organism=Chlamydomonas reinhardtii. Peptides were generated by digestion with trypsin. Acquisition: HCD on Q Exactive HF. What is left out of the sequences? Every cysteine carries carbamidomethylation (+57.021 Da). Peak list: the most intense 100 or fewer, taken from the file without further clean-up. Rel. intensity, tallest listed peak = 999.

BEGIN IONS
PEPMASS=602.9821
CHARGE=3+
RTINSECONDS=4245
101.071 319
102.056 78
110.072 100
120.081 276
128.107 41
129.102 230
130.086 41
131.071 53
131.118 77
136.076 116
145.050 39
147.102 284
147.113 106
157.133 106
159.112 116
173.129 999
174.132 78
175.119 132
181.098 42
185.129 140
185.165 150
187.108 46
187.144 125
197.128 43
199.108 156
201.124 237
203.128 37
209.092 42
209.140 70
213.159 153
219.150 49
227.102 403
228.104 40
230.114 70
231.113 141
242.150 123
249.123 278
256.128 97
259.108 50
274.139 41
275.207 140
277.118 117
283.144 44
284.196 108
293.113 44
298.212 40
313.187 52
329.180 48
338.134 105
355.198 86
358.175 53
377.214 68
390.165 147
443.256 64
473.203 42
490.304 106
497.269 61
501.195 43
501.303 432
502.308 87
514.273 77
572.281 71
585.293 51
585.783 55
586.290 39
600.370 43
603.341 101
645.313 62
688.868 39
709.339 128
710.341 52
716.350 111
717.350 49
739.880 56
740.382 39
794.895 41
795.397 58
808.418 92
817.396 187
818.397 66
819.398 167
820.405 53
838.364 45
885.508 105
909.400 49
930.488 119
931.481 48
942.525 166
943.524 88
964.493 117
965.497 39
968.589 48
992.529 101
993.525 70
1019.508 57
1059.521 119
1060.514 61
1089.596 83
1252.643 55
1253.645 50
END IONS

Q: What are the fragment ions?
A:
m/z 101.07: immonium Q
m/z 102.06: immonium E
m/z 120.08: immonium F
m/z 129.10: y1-H2O
m/z 130.09: y1-NH3
m/z 136.08: immonium Y
m/z 147.11: y1
m/z 173.13: a2
m/z 174.13: a2 13C
m/z 201.12: b2
m/z 242.15: y4-H2O++
m/z 275.21: y2
m/z 329.18: b3
m/z 355.20: internal PEK
m/z 390.17: internal PEY
m/z 443.26: y8++
m/z 501.30: y4
m/z 502.31: y4 13C
m/z 600.37: y5
m/z 739.88: y13++
m/z 740.38: y13++ 13C
m/z 794.90: y14-H2O++
m/z 795.40: y14-NH3++
m/z 885.51: y8
m/z 942.53: y9
m/z 943.52: y9 13C
m/z 1089.60: y10
m/z 1252.64: y11
m/z 1253.65: y11 13C

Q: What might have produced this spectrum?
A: SIQPEYFGPSTVPEKK (high, 99%)

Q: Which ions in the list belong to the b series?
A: b2 and b3.